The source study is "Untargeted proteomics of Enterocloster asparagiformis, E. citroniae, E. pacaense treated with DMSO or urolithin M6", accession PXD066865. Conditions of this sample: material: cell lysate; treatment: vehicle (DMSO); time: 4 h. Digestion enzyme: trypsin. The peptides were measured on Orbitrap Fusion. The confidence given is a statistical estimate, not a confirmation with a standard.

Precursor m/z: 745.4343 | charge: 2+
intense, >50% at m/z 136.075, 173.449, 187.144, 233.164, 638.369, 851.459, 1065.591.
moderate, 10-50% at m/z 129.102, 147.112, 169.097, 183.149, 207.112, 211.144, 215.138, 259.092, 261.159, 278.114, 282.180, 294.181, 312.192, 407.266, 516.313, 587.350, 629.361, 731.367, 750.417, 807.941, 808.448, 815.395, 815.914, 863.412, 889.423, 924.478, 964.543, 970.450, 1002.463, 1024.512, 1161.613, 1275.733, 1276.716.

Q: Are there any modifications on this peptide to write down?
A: No, there is none to report.

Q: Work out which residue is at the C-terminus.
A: K (lysine).

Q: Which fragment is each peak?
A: 147.112 is y1 +K | 516.313 is y5 | 587.350 is y6 +A | 750.417 is y7 +Y | 851.459 is y8 +T | 964.543 is y9 +L | 1065.591 is y10 +T | 1275.733 is y12 +PL | 638.369 is y12^2 | 215.138 is b2 +TL | 312.192 is b3 +P | 129.102 is y1-H2O | 629.361 is y12-H2O^2 | 294.181 is b3-H2O | 407.266 is b4-H2O | 187.144 is a2 | 183.149 is int LP-CO | 211.144 is int LP | 136.075 is Imm-Y

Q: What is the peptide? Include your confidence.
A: TLPLTLTYAGQALK
Confidence in the match: 99%

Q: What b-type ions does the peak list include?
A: b2 and b3.

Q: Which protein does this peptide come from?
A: LysR substrate binding domain protein (CLOSTASPAR_06521, C0DB66, [Clostridium] asparagiforme), residues 52 to 65.